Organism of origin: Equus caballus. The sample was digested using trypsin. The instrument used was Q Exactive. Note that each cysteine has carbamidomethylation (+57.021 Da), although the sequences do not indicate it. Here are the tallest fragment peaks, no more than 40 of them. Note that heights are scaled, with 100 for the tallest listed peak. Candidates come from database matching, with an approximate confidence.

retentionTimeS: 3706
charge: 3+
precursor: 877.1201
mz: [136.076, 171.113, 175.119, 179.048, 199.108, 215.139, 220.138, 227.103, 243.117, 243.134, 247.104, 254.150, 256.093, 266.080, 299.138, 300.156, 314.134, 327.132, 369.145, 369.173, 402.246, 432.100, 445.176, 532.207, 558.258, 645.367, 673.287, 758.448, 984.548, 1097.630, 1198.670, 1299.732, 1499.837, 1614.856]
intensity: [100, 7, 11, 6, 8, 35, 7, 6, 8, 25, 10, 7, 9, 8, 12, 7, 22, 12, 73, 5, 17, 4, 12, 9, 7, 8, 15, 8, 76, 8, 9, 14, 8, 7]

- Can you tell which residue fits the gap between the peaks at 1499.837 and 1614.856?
  Subtraction gives 115.019, which matches the residue mass of aspartate (D) (115.027).

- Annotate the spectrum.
    175.12 y1 +R
  402.25 y3 +NL
  645.37 y5 +KD
  758.45 y6 +L
  984.55 y8 +PE
  1097.63 y9 +I
  1198.67 y10 +T
  1299.73 y11 +T
  1499.84 y13 +SL
  1614.86 y14 +D
  243.13 b2 +LE
  300.16 b3 +G
  369.17 b4-18
  215.14 a2
  171.11 int PT-28
  199.11 int PT
  227.10 int PE
  314.13 int PTD
  445.18 int PTDM
  558.26 int PTDML
  673.29 int PTDMLD

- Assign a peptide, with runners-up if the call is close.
  * LEGSAPTDMLDSLTTIPELKDNLR [very strong, 99%]

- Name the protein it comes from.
  FERM domain containing kindlin 3 (FERMT3, A0A5F5PTW4), residues 334 to 357.

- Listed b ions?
  b2 and b3.